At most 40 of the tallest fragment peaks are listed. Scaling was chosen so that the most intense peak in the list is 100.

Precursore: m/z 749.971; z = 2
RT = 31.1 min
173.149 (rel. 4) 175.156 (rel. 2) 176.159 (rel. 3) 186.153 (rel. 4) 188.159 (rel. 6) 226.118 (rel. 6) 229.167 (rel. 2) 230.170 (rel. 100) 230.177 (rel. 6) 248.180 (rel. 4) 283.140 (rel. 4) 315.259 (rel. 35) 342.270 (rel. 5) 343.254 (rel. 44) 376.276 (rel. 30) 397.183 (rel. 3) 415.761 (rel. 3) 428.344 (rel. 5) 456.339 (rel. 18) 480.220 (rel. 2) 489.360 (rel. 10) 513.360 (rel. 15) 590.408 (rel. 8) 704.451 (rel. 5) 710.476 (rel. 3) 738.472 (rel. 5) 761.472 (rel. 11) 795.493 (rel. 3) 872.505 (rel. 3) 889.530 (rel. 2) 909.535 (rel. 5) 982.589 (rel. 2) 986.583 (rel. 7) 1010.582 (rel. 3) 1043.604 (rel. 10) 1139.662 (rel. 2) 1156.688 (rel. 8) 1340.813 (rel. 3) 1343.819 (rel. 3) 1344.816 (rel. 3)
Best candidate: (+229.16)-ILGPQGNTIK(+229.16)
Assignment confidence: near certain
Mods: a TMT 6/10/11-plex tag on the N-terminus and a TMT 6/10/11-plex tag on K10; Theoretical neutral mass: 1497.9285 Da; Matched intensity: 87%; Bonds covered: 9 of 9
Identified fragments:
int PQ 226.12
whole tag 230.17
int GPQ 283.14
a1 315.26
b1 343.25
y1 376.28
int PQGN 397.18
a2 428.34
b2 456.34
y2 489.36
b3 513.36
y3 590.41
y4 704.45
a5 710.48
b5 738.47
y5 761.47
b6 795.49
y6-NH3 872.51
y6 889.53
b7 909.54
a8 982.59
y7 986.58
b8 1010.58
y8 1043.60
y9-NH3 1139.66
y9 1156.69

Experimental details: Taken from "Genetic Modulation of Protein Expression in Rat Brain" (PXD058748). Organism: Rattus norvegicus. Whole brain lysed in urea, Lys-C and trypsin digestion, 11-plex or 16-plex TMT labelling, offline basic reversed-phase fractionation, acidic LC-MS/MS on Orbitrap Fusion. Conditions of this sample: material: whole brain. The peptides come from proteins digested with trypsin. Measured on Orbitrap Fusion (HCD).